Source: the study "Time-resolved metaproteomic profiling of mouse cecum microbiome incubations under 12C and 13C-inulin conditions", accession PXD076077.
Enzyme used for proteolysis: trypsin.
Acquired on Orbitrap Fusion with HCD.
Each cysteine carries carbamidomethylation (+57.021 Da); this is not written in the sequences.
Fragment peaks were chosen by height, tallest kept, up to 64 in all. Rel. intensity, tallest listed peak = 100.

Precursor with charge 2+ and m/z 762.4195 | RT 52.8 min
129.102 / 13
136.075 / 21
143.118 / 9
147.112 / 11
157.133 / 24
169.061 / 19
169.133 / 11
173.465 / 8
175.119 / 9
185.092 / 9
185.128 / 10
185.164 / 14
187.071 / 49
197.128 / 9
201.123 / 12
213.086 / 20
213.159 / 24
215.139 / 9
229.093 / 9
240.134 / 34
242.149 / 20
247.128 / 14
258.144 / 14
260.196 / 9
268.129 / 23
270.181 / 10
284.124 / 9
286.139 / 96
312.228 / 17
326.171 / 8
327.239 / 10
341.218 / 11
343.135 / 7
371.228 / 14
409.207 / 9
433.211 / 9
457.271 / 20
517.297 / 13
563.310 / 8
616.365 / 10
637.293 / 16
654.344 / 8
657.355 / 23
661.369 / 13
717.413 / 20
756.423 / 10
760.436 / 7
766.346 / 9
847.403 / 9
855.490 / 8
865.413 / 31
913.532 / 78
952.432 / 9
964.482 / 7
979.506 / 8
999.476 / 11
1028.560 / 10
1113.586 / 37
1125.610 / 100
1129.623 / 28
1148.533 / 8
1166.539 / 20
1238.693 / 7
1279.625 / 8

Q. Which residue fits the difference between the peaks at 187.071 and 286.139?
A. The separation is 99.068, consistent with valine (V) at residue mass 99.068.

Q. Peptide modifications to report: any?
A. No, nothing to report.

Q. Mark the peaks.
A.
129.102  y1-H2O+
147.112  y1+
169.061  b2-H2O+
169.133  int PV-CO
185.092  int PD-CO
185.164  int VL-CO
187.071  b2+
197.128  int PV
201.123  int VT
213.086  int PD
213.159  int VL
258.144  a3+
260.196  y2+
268.129  b3-H2O+
270.181  int GVL
286.139  b3+
326.171  int LPD
371.228  y3-H2O+
409.207  int PDPV
457.271  y8++
517.297  y4+
563.310  y10++
616.365  y5+
654.344  int PVTVQE
717.413  y6+
913.532  y8+
1028.560  y9+
1125.610  y10+
1238.693  y11+

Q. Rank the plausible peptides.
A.
#1 EGVLPDPVTVQEIK: confident
Another precursor seems to contribute: EGGHTVGAGVVSDILD, charge 2, m/z 763.38; its peaks: y2+ 247.128, b9+ 766.346, b10+ 865.413, b11+ 964.482, b13+ 1166.539, b14+ 1279.625